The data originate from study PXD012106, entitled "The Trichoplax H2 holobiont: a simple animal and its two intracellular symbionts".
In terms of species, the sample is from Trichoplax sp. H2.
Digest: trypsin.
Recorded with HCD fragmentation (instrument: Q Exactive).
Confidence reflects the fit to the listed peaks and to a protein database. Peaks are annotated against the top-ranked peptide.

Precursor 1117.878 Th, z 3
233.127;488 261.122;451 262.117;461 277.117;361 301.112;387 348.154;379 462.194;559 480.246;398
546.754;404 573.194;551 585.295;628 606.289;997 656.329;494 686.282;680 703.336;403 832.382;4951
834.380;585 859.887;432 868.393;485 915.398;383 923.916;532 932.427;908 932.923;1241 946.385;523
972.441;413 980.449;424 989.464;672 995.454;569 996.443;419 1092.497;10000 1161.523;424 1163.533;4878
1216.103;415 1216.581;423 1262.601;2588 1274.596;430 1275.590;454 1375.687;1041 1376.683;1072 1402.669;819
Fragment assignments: y5 at 606.289, y7 +PE at 832.382, y8 +Y at 995.454, y9 +P at 1092.497, y9 2+ at 546.754, y10 +A at 1163.533, y11 +V at 1262.601, y12 +L at 1375.687, b5 at 585.295, b6 +A at 656.329, b10 at 1161.523, b11 +L at 1274.596, b12 +Q at 1402.669, b16 2+ at 932.427, b16-NH3 2+ at 923.916, b17-NH3 2+ at 980.449, int. PY-CO at 233.127, int. PY at 261.122, int. NF at 262.117, int. FE at 277.117, int. AND at 301.112, int. FAE at 348.154, int. NFAE at 462.194, int. PEGC(+57.02)E at 573.194, int. PEGC(+57.02)EI at 686.282, b16 2+ isotope at 932.923, b11 isotope at 1275.590, y12 isotope at 1376.683
Shortlist:
1. NKNDIANDFELQNFAEILVAPYPEGC(+57.02)EIK | 90%
Modified residues: carbamidomethylation on C26; Molecular formula: C149H227N37O49S; Explained intensity: 87%; Protein: Lipoxygenase domain-containing protein (TRIADDRAFT_63720, B3RR87); Residues: 493-521; Precursor neutral mass: 3350.612 Da